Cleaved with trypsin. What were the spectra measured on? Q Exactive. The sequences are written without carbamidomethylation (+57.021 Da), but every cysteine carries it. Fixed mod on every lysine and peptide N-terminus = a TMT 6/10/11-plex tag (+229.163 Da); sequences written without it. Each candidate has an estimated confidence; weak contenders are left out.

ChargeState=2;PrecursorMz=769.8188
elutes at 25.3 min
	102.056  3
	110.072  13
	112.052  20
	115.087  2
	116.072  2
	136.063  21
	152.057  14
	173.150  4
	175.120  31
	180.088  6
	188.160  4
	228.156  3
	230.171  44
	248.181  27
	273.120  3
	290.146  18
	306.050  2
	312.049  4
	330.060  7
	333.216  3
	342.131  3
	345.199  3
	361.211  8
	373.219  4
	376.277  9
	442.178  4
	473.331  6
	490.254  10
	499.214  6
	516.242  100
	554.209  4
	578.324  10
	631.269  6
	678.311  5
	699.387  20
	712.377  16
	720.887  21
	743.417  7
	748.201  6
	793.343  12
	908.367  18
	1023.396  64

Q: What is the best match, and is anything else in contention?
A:
1) MEGMDDDPEDR - 0.99

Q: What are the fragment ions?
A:
| m/z | ion |
|---|---|
| 516.242 | y4 |
| 1023.396 | b7 |
| 230.171 | cleaved tag |
| 175.120 | y1 |
| 908.367 | b6 |
| 290.146 | y2 |
| 793.343 | b5 |
| 490.254 | b2 |
| 361.211 | b1 |
| 631.269 | y5 |
| 499.214 | y4-NH3 |
| 678.311 | b4 |
| 102.056 | immonium E |
| 333.216 | a1 |
| 273.120 | y2-NH3 |
| 342.131 | int(DPE) |

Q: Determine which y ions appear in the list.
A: y1, y2, y4 and y5.

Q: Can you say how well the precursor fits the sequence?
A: The calculated value is m/z 769.8187, and the resulting error is +0.2 ppm.

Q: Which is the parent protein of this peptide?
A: Tight junction protein 2 (TJP2, Q9UDY2), residues 890 to 900.